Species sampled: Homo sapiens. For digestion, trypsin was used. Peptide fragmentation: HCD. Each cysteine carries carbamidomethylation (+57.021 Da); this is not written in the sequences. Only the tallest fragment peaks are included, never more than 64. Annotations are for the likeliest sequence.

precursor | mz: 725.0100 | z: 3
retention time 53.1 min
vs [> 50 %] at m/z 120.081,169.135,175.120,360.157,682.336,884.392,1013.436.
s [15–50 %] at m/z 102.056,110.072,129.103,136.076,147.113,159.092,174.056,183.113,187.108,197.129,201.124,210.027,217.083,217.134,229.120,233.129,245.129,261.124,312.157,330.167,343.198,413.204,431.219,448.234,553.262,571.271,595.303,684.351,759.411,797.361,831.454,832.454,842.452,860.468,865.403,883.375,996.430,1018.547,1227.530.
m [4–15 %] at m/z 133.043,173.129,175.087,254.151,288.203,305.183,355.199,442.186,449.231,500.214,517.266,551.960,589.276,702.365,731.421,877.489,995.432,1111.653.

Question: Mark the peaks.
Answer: {"y7": 884.39, "internal PFD": 360.16, "y5": 682.34, "imm. F": 120.08, "y8": 1013.44, "y1": 175.12, "y4": 595.30, "y6": 797.36, "internal PF-CO": 217.13, "b3-H2O": 312.16, "b2": 201.12, "b3": 330.17, "b7-H2O": 684.35, "y3": 448.23, "imm. E": 102.06, "internal SE": 217.08, "b2-H2O": 183.11, "internal PF": 245.13, "y10": 1227.53, "internal VE": 229.12, "imm. C(cam)": 133.04, "y2": 288.20, "b7": 702.37, "a2": 173.13, "y8-H2O": 995.43}

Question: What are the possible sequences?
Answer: ISELTGTPFDVESDSFCLR
Reliability: 0.98

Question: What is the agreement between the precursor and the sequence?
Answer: Theoretical m/z 725.0088; mass error +1.7 ppm.

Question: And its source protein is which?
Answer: Dynein axonemal heavy chain 8 (DNAH8, Q96JB1), residues 1365 to 1383.